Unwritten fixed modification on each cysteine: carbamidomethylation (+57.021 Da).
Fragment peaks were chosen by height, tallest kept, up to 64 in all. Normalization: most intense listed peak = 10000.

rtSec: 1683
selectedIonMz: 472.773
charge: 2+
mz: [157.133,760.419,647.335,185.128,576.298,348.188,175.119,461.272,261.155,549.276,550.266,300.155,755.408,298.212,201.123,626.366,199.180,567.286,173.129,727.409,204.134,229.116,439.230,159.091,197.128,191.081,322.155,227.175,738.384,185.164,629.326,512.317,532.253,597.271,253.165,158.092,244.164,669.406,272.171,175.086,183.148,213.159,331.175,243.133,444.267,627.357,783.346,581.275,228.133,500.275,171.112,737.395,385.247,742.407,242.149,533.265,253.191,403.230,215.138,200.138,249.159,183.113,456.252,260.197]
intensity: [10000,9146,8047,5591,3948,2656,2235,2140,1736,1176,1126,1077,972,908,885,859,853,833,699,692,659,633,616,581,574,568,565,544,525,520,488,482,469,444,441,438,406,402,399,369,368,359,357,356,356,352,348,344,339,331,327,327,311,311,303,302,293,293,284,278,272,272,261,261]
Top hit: ALLADLSGGK
Assignment confidence: 0.99
Modifications: none | Calculated mass: 943.5338 Da | Explained intensity: 69% | Cleavages seen: 7 of 9 | Precursor neutral mass: 943.531 Da
Fragment matches:
204.134 y2+
261.155 y3+
348.188 y4+
461.272 y5+
576.298 y6+
647.335 y7+
760.419 y8+
185.128 b2+
298.212 b3+
629.326 y7-H2O+
742.407 y8-H2O+
157.133 a2+
173.129 int LS-CO
183.113 int LS-H2O
199.180 int LL-CO
201.123 int LS
227.175 int LL
229.116 int DL
300.155 int LAD

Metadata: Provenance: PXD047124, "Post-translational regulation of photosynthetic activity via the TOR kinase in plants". Sample origin: Nicotiana benthamiana. Sample details: material: leaf; treatment: biotin labelling; time: 2 h; extract: streptavidin enrichment of biotinylated proteins. The enzyme used for digestion was trypsin. Note that the data were acquired on Q Exactive with HCD fragmentation.